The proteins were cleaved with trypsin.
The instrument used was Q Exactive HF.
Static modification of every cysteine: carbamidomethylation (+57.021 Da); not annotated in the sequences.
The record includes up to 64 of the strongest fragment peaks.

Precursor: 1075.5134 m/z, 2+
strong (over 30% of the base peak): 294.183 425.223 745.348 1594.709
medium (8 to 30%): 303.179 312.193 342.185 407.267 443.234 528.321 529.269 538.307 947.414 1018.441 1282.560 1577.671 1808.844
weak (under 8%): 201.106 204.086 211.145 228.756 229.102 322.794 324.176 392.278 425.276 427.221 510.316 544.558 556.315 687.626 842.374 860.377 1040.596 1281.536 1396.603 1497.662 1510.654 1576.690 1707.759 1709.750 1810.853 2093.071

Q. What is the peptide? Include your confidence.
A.
1. MPITIPTNYTASN(deam)SEPEQR, probability 0.99

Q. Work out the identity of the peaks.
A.
201.106: a2
211.145: internal PI
229.102: b2
294.183: internal PIT-18
303.179: y2
312.193: internal PIT
324.176: b3-18
342.185: b3
425.223: b4-18
425.276: internal PITI
443.234: b4
528.321: a5
529.269: y4
538.307: b5-18
556.315: b5
745.348: y6
842.374: y7-18
860.377: y7
947.414: y8
1018.441: y9
1282.560: y11
1396.603: y12
1497.662: y13
1576.690: y14-18
1577.671: y14-17
1594.709: y14
1707.759: y15
1808.844: y16

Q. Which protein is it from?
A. tyrosinase (Q964D5), residues 177 to 195 (not unique: other genes encoding it, 1).

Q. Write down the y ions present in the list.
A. y2, y4, y6, y7, y8, y9, y11, y12, y13, y14, y15 and y16.